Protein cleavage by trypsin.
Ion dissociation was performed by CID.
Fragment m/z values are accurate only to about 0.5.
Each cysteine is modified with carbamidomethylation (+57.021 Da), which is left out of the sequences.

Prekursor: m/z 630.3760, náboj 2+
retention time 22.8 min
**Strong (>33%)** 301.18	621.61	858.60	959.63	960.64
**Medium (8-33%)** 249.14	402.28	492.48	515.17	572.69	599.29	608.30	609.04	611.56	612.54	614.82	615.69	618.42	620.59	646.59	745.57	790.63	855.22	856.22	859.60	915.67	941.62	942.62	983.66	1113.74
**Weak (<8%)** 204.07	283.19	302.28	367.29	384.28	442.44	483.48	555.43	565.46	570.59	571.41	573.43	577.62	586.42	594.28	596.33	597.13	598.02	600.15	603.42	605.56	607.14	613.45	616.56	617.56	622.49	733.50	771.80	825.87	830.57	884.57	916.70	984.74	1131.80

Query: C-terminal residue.
Lysine (K)

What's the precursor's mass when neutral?
From (m/z − 1.00728) × 2 we get 1258.737 Da.

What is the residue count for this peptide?
Residues: 11.

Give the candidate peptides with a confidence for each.
YIVNRVLTPGK
Est. probability: 0.99

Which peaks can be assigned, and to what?
y2+: 204.07
y3+: 301.18
y4+: 402.28
y8+: 884.57
y9+: 983.66
y9++: 492.48
b6+: 745.57
b7+: 858.60
b8+: 959.63
b10+: 1113.74
y3-H2O+: 283.19
y4-H2O+: 384.28
b8-H2O+: 941.62
a2+: 249.14
a5+: 618.42
a7+: 830.57
prec-H2O++: 621.61
b7+ isotope: 859.60
b8+ isotope: 960.64
y9+ isotope: 984.74

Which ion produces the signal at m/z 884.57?
For m/z 884.57, the assignment is y8+: the last 8 residues (NRVLTPGK), charge 1+.

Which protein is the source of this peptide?
Uncharacterized protein YozC (yozC, O31848), residues 25 to 35.

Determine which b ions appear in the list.
b6, b7, b8 and b10.

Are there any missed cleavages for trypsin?
1 skipped, after R5.